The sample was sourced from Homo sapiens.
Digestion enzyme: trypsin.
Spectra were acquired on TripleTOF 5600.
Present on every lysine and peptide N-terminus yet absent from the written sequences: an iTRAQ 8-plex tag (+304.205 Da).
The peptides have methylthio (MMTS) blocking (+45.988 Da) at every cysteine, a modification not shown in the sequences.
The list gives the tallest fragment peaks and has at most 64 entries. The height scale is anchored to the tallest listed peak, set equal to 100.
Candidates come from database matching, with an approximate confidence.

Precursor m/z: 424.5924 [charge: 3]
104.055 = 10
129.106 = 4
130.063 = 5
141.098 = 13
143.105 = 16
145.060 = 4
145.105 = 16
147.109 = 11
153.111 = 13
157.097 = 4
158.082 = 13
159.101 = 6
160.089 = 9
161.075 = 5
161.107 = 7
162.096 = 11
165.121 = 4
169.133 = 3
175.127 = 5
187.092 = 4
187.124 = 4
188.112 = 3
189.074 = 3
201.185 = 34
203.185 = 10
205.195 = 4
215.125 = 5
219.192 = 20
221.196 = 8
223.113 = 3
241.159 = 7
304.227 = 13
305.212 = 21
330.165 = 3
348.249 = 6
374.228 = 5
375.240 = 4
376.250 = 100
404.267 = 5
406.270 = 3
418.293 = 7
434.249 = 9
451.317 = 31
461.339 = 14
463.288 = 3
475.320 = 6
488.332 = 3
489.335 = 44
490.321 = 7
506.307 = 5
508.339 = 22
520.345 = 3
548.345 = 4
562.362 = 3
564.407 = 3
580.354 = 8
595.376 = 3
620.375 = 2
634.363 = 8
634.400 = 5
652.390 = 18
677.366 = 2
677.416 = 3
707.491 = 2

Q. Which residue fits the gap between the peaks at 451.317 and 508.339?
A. Taking the difference yields 57.022, in agreement with glycine (G), residue mass 57.021.

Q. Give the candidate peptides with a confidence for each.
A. {"AIMGSGK": "99%"}

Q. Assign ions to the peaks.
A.
imm M 104.055
intact tag 305.212
b1 376.250
y1 451.317
a2 461.339
b2 489.335
y2 508.339
y3 595.376
b3 620.375
y4 652.390

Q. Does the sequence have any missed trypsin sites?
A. No, none.

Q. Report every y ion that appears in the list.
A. y1, y2, y3 and y4.